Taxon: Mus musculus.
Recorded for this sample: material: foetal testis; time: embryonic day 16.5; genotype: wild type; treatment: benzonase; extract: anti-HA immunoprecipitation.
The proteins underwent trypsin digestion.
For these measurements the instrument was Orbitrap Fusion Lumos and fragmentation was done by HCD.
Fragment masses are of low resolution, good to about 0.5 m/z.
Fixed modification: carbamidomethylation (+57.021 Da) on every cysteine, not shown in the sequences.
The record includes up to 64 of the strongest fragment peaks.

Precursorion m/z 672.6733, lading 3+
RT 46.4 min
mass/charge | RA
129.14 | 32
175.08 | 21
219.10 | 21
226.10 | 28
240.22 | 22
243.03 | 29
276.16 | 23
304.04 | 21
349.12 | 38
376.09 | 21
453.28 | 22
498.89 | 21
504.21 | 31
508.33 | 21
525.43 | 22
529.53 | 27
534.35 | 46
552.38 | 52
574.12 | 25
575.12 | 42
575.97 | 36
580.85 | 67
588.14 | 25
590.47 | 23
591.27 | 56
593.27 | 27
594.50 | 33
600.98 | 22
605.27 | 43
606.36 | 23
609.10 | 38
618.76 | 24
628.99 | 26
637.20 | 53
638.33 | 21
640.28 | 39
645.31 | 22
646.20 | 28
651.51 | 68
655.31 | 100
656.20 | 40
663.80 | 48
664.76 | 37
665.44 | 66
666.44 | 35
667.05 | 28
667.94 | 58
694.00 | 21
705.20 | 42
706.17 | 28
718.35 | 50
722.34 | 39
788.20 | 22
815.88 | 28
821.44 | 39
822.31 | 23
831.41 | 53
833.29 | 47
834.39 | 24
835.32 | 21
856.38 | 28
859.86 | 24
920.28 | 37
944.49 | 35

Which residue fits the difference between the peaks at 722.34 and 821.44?
The gap comes to 99.10. The residue that fits is valine (V), residue mass 99.07.

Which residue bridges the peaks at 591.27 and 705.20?
The peaks are 113.93 apart, matching asparagine (N) with residue mass 114.04.

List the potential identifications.
#1 RAPQVIGVM(+15.99)QSQNSSAGNR (confidence 0.99)

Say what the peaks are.
b6 = 665.44; y6 = 591.27; b5 = 552.38; y8 = 833.29; y7 = 705.20; b8 = 821.44; b7 = 722.34; y9 = 920.28; b6+i = 666.44; a1 = 129.14; y5 = 504.21; y6-NH3 = 574.12; y8+i = 834.39; b8+i = 822.31; b4 = 453.28; y1 = 175.08

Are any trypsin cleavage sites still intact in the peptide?
Uncut after R1; total 1.

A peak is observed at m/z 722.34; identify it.
That's b7 at m/z 722.34, in other words the first 7 residues (RAPQVIG), charge 1+.

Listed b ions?
b4, b5, b6, b7 and b8.